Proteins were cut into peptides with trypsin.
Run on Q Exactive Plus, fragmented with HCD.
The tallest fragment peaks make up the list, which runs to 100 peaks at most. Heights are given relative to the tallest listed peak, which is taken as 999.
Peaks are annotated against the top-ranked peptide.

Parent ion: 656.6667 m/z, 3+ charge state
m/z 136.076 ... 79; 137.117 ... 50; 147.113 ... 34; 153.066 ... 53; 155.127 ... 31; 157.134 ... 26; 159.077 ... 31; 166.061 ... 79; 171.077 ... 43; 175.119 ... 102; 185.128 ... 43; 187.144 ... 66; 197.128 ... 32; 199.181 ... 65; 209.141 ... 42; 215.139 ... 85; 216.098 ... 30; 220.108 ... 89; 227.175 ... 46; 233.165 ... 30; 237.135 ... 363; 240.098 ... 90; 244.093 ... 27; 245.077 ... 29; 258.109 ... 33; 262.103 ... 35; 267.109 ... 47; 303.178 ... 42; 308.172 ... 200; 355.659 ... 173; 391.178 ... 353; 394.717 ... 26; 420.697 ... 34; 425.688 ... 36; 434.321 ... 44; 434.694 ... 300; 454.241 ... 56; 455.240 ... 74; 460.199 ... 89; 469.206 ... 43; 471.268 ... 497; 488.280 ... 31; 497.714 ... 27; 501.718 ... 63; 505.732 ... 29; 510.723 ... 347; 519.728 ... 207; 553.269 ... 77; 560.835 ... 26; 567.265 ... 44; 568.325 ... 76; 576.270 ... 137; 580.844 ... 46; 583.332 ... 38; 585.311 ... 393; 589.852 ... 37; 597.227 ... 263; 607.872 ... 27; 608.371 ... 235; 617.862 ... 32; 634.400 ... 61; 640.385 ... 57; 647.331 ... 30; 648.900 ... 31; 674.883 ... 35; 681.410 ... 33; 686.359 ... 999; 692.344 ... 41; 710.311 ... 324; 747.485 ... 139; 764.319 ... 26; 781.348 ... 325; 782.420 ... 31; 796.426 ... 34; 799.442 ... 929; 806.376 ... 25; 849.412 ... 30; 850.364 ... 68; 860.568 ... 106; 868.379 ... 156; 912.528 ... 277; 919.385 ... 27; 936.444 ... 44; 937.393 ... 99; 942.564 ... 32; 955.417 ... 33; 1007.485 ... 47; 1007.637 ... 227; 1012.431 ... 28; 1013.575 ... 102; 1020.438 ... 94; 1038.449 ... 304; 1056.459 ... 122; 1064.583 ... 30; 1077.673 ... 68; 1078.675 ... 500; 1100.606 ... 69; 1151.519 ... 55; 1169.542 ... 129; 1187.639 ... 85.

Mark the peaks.
int LA-CO 157.13, int AS 159.08, y1 175.12, int LA 185.13, int TL-CO 187.14, int TL-H2O 197.13, int LI-CO 199.18, int TL 215.14, int TN 216.10, int LI 227.18, int ED 245.08, b2 267.11, y2 303.18, b6++ 355.66, b7++ 391.18, b8-H2O++ 425.69, b8++ 434.69, y4-NH3 454.24, b9-H2O++ 469.21, y4 471.27, b10-H2O++ 519.73, b11-H2O++ 576.27, y5 585.31, b5 597.23, y6 686.36, b13++ 692.34, b6 710.31, b7-NH3 764.32, b7 781.35, y7-NH3 782.42, y7 799.44, b8-H2O 850.36, b8 868.38, y8 912.53, b9-H2O 937.39, b9 955.42, y9 1013.58, b10-H2O 1038.45, b10 1056.46, y10 1100.61, b11 1169.54, y11 1187.64

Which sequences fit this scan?
* HEDTNLASSTLITNPAQR 99%